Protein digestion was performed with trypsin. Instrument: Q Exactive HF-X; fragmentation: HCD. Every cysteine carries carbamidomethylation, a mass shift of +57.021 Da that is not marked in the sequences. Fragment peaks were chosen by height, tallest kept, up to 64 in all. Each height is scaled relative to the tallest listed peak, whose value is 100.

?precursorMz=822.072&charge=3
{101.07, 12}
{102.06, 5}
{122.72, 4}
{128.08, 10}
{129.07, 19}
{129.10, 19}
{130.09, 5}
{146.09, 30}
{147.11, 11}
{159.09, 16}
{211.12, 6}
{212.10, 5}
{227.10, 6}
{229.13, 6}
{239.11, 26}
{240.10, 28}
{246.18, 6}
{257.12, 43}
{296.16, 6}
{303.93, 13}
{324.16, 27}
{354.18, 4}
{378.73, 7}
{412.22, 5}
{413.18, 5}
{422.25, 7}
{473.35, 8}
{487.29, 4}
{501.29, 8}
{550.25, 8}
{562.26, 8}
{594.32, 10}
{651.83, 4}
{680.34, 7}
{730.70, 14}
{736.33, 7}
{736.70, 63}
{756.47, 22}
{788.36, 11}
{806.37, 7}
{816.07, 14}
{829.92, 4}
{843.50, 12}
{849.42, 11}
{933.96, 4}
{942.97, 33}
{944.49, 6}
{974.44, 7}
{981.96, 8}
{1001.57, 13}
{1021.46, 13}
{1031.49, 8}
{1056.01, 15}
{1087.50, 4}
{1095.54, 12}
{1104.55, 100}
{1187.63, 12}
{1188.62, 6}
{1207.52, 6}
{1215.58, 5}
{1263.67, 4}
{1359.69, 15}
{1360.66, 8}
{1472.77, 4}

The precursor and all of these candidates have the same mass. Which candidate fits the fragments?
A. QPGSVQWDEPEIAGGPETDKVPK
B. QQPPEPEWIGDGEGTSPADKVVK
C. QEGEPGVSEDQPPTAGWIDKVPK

B.

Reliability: firm, 99%
Fragment matches:
  1104.55 y21(2+)
  736.70 y21(3+)
  257.12 b2
  942.97 y18(2+)
  240.10 b2-NH3
  324.16 internal-PPE
  239.11 b2-H2O
  756.47 y7
  129.10 y1-H2O
  159.09 imm W
  1359.69 y14
  1056.01 y20(2+)
  816.07 parent-H2O(3+)
  1001.57 y10
  101.07 a1
  843.50 y8
  1095.54 y21-H2O(2+)
  1187.63 y12
  788.36 b7-H2O
  147.11 y1
  594.32 y12(2+)
  473.35 y4
  501.29 y10(2+)
  550.25 internal-PPEPE
  562.26 b5-H2O
  974.44 b8-H2O
  378.73 y7(2+)
  736.33 internal-PPEPEW
  680.34 y14(2+)
  422.25 y8(2+)
  806.37 b7
  246.18 y2
  227.10 internal-PE
  229.13 a2
  413.18 internal-PEW
  102.06 imm E
  130.09 y1-NH3
  412.22 internal-PADK
  933.96 y18-H2O(2+)
  829.92 y16(2+)
  1472.77 y15
  354.18 b3
  651.83 y13(2+)